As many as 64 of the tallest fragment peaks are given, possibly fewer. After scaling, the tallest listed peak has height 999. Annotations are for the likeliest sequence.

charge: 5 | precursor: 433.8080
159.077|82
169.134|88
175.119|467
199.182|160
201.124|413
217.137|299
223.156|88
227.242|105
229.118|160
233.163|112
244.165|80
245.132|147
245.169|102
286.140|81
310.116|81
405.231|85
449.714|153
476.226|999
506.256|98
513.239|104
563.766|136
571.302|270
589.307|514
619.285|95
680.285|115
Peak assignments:
ion	m/z
y1	175.119
y3	476.226
y4	589.307
y7^2+	449.714
y8^2+	506.256
y9^2+	563.766
b2	229.118
b3	286.140
y4-H2O	571.302
y10-H2O^2+	619.285
a2	201.124
internal GDH	310.116
Suggested sequence: VEGMKDHIEDLGDHIWDR
Confidence in the match: 90%
Mods: none
Calculated mass: 2164.0008 Da
Precursor error: +1.3 ppm
Explained intensity: 69%
Protein match: YjbH domain-containing protein (Pden_4134, A1B9K4)
Protein positions: 93-110
Organism: Paracoccus denitrificans
Measured neutral mass: 2164.004 Da

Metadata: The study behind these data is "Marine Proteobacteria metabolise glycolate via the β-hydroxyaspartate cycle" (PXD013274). Organism: Paracoccus denitrificans PD1222. Digestion enzyme: trypsin. Data were collected on Q Exactive.